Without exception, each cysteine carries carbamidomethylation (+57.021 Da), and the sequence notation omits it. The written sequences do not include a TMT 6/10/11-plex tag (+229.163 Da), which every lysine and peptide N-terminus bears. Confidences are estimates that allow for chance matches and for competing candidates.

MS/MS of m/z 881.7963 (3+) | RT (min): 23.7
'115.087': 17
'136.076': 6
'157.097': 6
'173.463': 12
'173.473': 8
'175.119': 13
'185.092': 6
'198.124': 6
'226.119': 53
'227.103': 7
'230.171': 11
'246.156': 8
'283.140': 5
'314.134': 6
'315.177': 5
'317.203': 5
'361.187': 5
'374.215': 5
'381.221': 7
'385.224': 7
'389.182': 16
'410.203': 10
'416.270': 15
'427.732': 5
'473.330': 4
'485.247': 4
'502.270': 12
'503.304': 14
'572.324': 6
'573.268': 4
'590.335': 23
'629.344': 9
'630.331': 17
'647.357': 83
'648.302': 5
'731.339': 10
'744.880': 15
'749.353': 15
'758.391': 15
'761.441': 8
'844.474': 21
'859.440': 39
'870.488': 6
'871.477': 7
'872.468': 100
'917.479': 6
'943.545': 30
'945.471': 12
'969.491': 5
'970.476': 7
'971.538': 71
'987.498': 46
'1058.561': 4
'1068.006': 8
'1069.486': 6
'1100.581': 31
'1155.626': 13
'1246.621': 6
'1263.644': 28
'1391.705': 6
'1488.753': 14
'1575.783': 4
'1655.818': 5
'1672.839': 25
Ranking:
1. SVSSGPQVPSPQYLQTQQQQAR 99%
PTMs: only the fixed ones
Molecular formula: C110[13C]4H184N33[15N]O38
Backbone bonds with an ion: 20 of 21
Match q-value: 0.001
Protein match: RHO1 GDP-GTP exchange protein 1-like protein (CTHT_0008080, G0RZY6)
Residues: 129-150
Order not fixed by the main ion series: P6-Q7
Fragment ions: 872.468 b7 | 647.357 b5 | 971.538 b8 | 226.119 int. PQ | 987.498 y8 | 859.440 y7 | 1100.581 y9 | 943.545 a8 | 1263.644 y10 | 1672.839 y14 | 590.335 b4 | 844.474 a7 | 630.331 y5 | 389.182 int. PQY | 416.270 b2 | 744.880 y12^2 | 758.391 y6 | 503.304 b3 | 1488.753 y12 | 175.119 y1 | 1155.626 b10 | 502.270 y4 | 230.171 tag ion | 410.203 int. PSPQ | 629.344 b5-18 | 246.156 y2 | 970.476 y8-17 | 185.092 int. PS | 1246.621 y10-17 | 157.097 int. PS-28 | 136.076 Imm-Y | 1391.705 y11 | 572.324 b4-18 | 198.124 int. PQ-28 | 374.215 y3 | 283.140 int. GPQ | 317.203 b1 | 1655.818 y14-17 | 969.491 y8-18 | 485.247 y4-17 | 573.268 int. PSPQY | 1575.783 y13

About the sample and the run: Source organism: Thermochaetoides thermophila. The peptides result from digestion with trypsin. The spectra come from Q Exactive Plus, and fragmentation was by HCD.